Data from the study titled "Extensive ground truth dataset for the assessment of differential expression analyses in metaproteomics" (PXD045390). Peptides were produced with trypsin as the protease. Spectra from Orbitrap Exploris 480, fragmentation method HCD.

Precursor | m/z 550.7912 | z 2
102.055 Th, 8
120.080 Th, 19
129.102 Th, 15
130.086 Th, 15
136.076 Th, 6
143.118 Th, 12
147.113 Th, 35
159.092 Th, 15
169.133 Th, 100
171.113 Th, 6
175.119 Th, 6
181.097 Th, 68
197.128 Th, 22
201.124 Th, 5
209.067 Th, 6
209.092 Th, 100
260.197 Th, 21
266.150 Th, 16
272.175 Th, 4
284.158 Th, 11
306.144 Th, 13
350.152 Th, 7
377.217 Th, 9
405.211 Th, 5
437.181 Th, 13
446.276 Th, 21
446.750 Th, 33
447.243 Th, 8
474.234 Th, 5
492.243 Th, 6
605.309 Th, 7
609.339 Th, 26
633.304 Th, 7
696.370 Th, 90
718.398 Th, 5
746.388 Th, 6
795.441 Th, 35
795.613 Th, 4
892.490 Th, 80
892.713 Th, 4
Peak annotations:
y1-H2O 129.102
y1-NH3 130.086
immonium Y 136.076
y1 147.113
immonium W 159.092
internal PV-CO 169.133
a2 181.097
internal PV 197.128
b2 209.092
y2 260.197
internal PVS-H2O 266.150
internal PVS 284.158
b3 306.144
internal YW 350.152
a4 377.217
b4 405.211
internal SYW 437.181
y3 446.276
y7++ 446.750
b5-H2O 474.234
b5 492.243
y4 609.339
internal PVSYW 633.304
y5 696.370
internal PVSYWL 746.388
y6 795.441
y7 892.490
ID: [-17.0265]-QPPVSYWLK
P(correct): 99%
Modified residues: cyclisation to pyroglutamate on the N-terminus
Elemental formula: C55H77N11O13
Theoretical neutral mass: 1099.5702 Da
Precursor mass error: -2.2 ppm
Observed mass: 1099.568 Da
Residues the ladder does not order: Q1-P2